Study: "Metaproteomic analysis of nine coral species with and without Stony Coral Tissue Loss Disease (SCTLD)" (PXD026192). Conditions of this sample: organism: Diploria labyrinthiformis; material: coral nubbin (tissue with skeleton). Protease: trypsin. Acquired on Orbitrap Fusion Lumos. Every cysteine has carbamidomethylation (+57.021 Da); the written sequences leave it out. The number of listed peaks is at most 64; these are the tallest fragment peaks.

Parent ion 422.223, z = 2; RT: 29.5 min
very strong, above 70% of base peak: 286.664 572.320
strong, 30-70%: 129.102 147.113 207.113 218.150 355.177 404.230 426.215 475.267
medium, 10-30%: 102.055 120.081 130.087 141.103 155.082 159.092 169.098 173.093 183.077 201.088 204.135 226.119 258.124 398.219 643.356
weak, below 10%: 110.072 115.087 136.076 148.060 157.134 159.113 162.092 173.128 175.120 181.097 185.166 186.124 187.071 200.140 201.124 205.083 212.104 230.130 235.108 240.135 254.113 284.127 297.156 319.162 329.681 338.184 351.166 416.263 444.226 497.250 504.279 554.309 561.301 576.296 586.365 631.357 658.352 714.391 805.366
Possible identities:
- EAAPAWAK - high, 99%
Modified residues: none
Elemental formula: C39H58N10O11
Calculated monoisotopic mass: 842.4287 Da
Cleavages seen: 7 of 7
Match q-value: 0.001
Ions assigned:
m/z 286.664: y5++
m/z 572.320: y5+
m/z 129.102: y1-H2O+
m/z 475.267: y4+
m/z 404.230: y3+
m/z 355.177: internal-PAW
m/z 147.113: y1+
m/z 218.150: y2+
m/z 426.215: internal-APAW
m/z 173.093: a2+
m/z 169.098: internal-AP
m/z 159.092: imm. W
m/z 201.088: b2+
m/z 183.077: b2-H2O+
m/z 102.055: a1+
m/z 141.103: internal-AP-CO
m/z 130.087: y1-NH3+
m/z 643.356: y6+
m/z 258.124: internal-AW
m/z 351.166: b4-H2O+
m/z 240.135: internal-AAP
m/z 201.124: y2-NH3+
m/z 200.140: y2-H2O+
m/z 714.391: y7+
m/z 230.130: internal-AW-CO
m/z 254.113: b3-H2O+